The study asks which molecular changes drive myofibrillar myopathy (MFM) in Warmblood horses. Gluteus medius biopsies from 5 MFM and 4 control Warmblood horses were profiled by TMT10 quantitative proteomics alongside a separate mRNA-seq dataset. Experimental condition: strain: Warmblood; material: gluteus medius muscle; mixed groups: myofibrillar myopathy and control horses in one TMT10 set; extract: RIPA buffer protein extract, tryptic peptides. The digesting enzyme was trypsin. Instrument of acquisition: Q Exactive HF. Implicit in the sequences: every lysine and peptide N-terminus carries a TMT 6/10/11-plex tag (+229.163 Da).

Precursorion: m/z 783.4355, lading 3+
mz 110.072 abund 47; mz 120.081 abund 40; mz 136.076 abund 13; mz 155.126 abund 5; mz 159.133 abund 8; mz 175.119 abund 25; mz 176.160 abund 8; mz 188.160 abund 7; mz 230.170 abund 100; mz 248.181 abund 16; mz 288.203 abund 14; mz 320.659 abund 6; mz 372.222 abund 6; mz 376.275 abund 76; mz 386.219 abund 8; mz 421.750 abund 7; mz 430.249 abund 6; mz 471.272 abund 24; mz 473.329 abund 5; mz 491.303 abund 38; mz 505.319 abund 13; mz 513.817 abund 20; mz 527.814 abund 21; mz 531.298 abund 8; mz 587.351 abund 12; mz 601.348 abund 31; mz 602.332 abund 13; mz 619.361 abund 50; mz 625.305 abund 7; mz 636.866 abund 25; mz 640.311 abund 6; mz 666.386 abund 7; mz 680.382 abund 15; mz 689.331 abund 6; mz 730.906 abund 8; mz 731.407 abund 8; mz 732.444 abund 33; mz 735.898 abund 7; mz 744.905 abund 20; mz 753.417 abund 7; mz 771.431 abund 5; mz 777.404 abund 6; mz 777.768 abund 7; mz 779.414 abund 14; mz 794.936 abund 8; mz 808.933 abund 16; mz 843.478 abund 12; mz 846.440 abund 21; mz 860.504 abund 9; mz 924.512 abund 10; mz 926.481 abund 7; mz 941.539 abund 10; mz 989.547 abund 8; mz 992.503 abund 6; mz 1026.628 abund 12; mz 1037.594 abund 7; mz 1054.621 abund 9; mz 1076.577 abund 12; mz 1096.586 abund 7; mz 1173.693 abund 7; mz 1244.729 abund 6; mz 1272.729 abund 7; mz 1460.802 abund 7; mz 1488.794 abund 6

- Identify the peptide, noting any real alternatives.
  QRQEIGIFASEQLQDK
Confidence: very high, 99%

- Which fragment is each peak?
  230.170 [intact tag], 376.275 [y1], 619.361 [y3], 120.081 [imm(F)], 491.303 [y2], 732.444 [y4], 601.348 [b8²⁺], 636.866 [b9²⁺], 471.272 [b6²⁺], 527.814 [b7²⁺], 744.905 [b11²⁺], 808.933 [b12²⁺], 680.382 [b10²⁺], 602.332 [y3-NH3], 843.478 [y5-NH3], 1076.577 [y7], 1026.628 [a7], 924.512 [b6-NH3], 941.539 [b6], 1054.621 [b7], 860.504 [y5], 386.219 [b4²⁺], 989.547 [y6], 1037.594 [b7-NH3], 1272.729 [b9], 753.417 [b4-H2O], 735.898 [b11-H2O²⁺], 421.750 [y5-H2O²⁺], 1460.802 [a11], 777.768 [precursor-NH3³⁺], 1488.794 [b11], 1244.729 [a9], 771.431 [b4]